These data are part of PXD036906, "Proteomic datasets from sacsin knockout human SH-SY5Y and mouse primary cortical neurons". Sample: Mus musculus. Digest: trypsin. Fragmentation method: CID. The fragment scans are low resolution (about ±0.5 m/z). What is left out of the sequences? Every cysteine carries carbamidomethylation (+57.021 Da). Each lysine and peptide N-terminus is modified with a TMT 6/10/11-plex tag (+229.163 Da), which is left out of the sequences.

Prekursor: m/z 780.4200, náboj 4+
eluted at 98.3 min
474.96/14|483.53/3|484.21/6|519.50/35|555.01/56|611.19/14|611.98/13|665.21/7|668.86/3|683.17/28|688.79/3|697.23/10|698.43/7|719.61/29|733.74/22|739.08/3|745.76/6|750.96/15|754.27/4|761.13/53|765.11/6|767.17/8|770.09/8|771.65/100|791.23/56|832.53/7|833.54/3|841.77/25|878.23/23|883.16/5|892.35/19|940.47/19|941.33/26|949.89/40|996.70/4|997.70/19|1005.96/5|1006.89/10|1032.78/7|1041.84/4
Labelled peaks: 555.01 (b3 or y10 2+), 611.19 (b11 2+), 697.23 (b5), 733.74 (y14 2+), 761.13 (b14-H2O 2+), 791.23 (y15 2+), 841.77 (y16 2+), 878.23 (b16 2+ or b7-NH3), 892.35 (y17 2+), 940.47 (y18-H2O 2+), 941.33 (y8), 949.89 (y18 2+)
Assignment: VEPAAPTAAALDTTDTPGTPAATELVRPR
Reliability: probable, 90%
Chemical formula: C132[13C]4H225N36[15N]O46 | Cleavages seen: 7 of 28 | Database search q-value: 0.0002 | Protein: Spectrin beta chain (Sptbn4, E9PX29) | Residues: 2198-2226 | Neutral mass: 3117.651 Da